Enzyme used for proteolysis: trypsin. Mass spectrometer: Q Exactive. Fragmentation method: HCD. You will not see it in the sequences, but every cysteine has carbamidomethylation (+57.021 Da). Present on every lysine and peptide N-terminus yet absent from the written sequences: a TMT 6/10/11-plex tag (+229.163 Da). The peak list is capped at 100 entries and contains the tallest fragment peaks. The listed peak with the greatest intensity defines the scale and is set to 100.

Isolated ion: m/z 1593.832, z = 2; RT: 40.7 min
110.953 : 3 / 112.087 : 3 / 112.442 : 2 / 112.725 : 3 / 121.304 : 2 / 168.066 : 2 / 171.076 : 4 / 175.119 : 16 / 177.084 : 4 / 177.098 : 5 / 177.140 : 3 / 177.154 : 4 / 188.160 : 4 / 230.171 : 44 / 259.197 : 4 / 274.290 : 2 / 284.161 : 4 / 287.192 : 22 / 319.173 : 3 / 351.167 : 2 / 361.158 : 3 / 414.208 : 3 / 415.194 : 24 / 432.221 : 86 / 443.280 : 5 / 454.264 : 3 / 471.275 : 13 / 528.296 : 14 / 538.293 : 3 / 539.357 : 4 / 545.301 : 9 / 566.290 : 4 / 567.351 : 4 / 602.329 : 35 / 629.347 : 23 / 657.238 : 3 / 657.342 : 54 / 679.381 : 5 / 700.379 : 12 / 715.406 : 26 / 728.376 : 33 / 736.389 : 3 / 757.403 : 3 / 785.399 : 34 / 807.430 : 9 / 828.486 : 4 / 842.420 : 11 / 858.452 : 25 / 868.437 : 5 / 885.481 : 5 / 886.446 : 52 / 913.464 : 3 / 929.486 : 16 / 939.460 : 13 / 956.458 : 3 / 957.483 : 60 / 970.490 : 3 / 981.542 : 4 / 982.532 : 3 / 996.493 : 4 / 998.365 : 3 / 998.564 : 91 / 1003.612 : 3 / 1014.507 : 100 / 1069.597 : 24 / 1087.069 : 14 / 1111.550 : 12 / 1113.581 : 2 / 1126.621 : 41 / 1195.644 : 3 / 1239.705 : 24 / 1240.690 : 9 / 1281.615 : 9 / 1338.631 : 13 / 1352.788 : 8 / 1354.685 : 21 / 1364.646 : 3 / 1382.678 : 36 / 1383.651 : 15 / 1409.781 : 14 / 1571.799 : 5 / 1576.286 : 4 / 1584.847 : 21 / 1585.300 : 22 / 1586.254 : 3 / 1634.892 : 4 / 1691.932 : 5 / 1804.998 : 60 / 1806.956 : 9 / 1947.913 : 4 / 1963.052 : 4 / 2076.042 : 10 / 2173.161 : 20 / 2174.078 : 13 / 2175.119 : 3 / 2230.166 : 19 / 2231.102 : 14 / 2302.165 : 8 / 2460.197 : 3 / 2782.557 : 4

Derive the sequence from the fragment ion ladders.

Since the precursor at m/z 1593.832 has charge 2+, its neutral mass is 3185.649 Da.

Reading from the C-terminal end, the y series starts at water plus a proton (19.018):
y1 175.119: +156.101 = R
y3 319.173: +144.054 = a gap that could be G + S
y4 432.221: +113.048 = P(+15.99)
y5 545.301: +113.080 = L/I
y6 602.329: +57.028 = G
y7 715.406: +113.077 = L/I
y8 828.486: +113.080 = L/I
y(n) 998.564: +170.078 = a gap, not read here
y(n) 1069.597: +71.033 = A
y(n) 1126.621: +57.024 = G
y(n) 1239.705: +113.084 = L/I
y(n) 1352.788: +113.083 = L/I
y(n) 1691.932: +339.144 = a gap, not read here
y(n) 1804.998: +113.066 = P(+15.99)
y(n) 1963.052: +158.054 = a gap that could be A + S, or G + T
y(n) 2173.161: +210.109 = a gap, not read here
y(n) 2230.166: +57.005 = G
Gap between the last y ion and the whole peptide (MH+): 956.49 = a gap, not read here

Starting from a proton (1.007), the b series reads from the N-terminus:
b1 287.192: +286.185 = G with the terminal +229.16
b3 471.275: +184.083 = a gap that could be P + S
b4 528.296: +57.021 = G
b5 657.342: +129.046 = E
b6 728.376: +71.034 = A
b7 785.399: +57.023 = G
b8 886.446: +101.047 = T
b9 957.483: +71.037 = A
b10 1014.507: +57.024 = G
b11 1111.550: +97.043 = P
b(n) 1281.615: +170.065 = a gap, not read here
b(n) 1382.678: +101.063 = T
b(n) 2302.165: +919.487 = a gap, not read here

From b 1111.550, y 1963.052 and the neutral mass: 113.06 = P(+15.99)
From b 1281.615, y 1963.052 and the neutral mass: 57.00 = G
From b 2302.165, y 998.564 and the neutral mass: 113.06 = P(+15.99)
From b 2302.165, y 828.486 and the neutral mass: 57.01 = G

What the steps support is G{184.083}GEAGTAGPP[+15.9949]GTP[+15.9949]{339.144}LLGAP[+15.9949]GLLGLP[+15.9949]{144.054}R; they leave the rest open. Mass does not tell L from I, so L stands for either.

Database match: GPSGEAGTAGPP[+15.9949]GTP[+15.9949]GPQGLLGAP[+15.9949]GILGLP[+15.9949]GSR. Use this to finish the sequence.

184.083 = PS (calculated 184.085)
339.144 = GPQG (calculated 339.154)
144.054 = GS (calculated 144.053)
Its calculated mass is 3185.652 Da, and the precursor gives 3185.649.

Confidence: highly likely
Ions assigned: 1014.51 [b10], 998.56 [y10], 432.22 [y4], 1805.00 [y19], 957.48 [b9], 657.34 [b5], 886.45 [b8], 230.17 [tag ion], 1126.62 [y12], 1382.68 [b14], 602.33 [y6], 785.40 [b7], 728.38 [b6], 715.41 [y7], 858.45 [a8], 415.19 [y4-17], 1239.71 [y13], 1069.60 [y11], 629.35 [a5], 287.19 [b1], 1585.30 [p-17^2], 1584.85 [p-18^2], 1354.69 [a14], 2173.16 [y23], 2230.17 [y24], 175.12 [y1], 929.49 [a9], 1087.07 [y23^2], 528.30 [b4], 471.28 [b3], 939.46 [b9-18], 1111.55 [b11], 700.38 [a6], 545.30 [y5], 1281.62 [b13], 1352.79 [y14], 2302.17 [b24], 868.44 [b8-18], 1691.93 [y18], 443.28 [a3], 996.49 [b10-18], 259.20 [a1], 1963.05 [y21], 567.35 [internal P[+15.9949]GILGL], 284.16 [internal P[+15.9949]GI], 828.49 [y8], 1634.89 [y17], 981.54 [y10-17], 566.29 [internal P[+15.9949]GPQGL], 171.08 [internal P[+15.9949]G], 1364.65 [b14-18], 319.17 [y3], 112.09 [immonium R-17], 757.40 [a7], 414.21 [y4-18], 454.26 [internal P[+15.9949]GILG]